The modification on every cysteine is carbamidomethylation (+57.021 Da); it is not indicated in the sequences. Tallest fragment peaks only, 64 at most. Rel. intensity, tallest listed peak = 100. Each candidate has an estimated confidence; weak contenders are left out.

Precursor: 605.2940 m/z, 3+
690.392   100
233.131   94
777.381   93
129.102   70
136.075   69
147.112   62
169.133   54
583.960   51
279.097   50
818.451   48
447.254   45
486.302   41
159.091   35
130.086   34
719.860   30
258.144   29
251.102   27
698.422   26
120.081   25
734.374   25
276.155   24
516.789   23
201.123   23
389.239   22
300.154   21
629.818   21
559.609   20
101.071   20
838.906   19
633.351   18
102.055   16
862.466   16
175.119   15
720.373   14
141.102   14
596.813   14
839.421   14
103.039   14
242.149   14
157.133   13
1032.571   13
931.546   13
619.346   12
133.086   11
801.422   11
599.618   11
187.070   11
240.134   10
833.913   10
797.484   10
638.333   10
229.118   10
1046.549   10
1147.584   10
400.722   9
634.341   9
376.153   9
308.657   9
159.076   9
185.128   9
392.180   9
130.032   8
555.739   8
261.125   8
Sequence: M(+15.99)IDYQDGLKDMVLEK
Assignment confidence: 99%
Runners-up: none close
PTMs: oxidation on M1 | Molecular formula: C78H128N18O27S2 | Calculated mass: 1812.8638 Da | Backbone bonds with an ion: 12 of 14 | Protein's organism: Marchantia polymorpha | Observed mass: 1812.860 Da | Order not fixed by the main ion series: G7-L8, M11-V12
Fragment ions: 147.112 is y1 | 276.155 is y2 | 389.239 is y3 | 619.346 is y5 | 734.374 is y6 | 862.466 is y7 | 1032.571 is y9 | 516.789 is y9 2+ | 1147.584 is y10 | 638.333 is y11 2+ | 719.860 is y12 2+ | 777.381 is y13 2+ | 833.913 is y14 2+ | 261.125 is b2 | 376.153 is b3 | 129.102 is y1-H2O | 130.086 is y1-NH3 | 258.144 is y2-H2O | 629.818 is y11-NH3 2+ | 233.131 is a2 | 583.960 is parent-CH4SO 3+ | 599.618 is parent-NH3 3+ | 392.180 is internal IDY | 101.071 is imm. Q | 102.055 is imm. E | 136.075 is imm. Y

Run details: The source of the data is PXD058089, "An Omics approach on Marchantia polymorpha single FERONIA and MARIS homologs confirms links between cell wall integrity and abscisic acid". organism=Marchantia polymorpha. Conditions of this sample: run type: fraction series; material: thallus with rhizoids; pooled conditions: Tak-1, Tak-2, Mpfer-1, Mpmri-1; extract: strong cation exchange fractionation; fraction: SCX fraction 7. The digesting enzyme was trypsin. Spectra from Q Exactive Plus, fragmentation method HCD.